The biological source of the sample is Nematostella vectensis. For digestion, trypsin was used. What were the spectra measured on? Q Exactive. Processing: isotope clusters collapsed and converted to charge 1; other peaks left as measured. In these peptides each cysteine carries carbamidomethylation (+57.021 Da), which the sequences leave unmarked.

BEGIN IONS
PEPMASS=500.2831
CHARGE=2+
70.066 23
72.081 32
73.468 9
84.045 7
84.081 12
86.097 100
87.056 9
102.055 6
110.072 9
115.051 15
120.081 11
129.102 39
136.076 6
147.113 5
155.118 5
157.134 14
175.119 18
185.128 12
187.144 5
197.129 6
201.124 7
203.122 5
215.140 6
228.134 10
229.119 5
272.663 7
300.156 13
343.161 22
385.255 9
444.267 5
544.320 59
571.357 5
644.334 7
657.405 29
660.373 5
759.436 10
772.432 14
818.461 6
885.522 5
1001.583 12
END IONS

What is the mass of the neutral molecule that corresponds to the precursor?
998.552 Da = 2 × (m/z − 1.00728).

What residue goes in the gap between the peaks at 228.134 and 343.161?
Spacing 115.027 -> aspartate (D), residue mass 115.027.

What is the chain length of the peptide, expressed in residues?
A total of 9 residues.

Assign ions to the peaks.
imm P: 70.066
imm K-NH3: 84.081
imm L/I: 86.097
a1: 87.056
b1: 115.051
y1: 175.119
internal LD-CO: 201.124
b2: 228.134
internal LD: 229.119
y5++: 272.663
b3: 343.161
y5: 544.320
y6: 657.405
y7: 772.432
y8: 885.522

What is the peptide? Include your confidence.
[Carbamyl]-ALDLPSGKR
Posterior probability: 90%

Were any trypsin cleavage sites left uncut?
Missed cleavage count: 1; located after K8.

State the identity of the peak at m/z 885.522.
The signal at m/z 885.522 corresponds to y8, namely the last 8 residues (LDLPSGKR), charge 1+.

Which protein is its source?
Thioredoxin domain-containing protein (NEMVEDRAFT_v1g234225, A7RMT9), residues 207 to 215.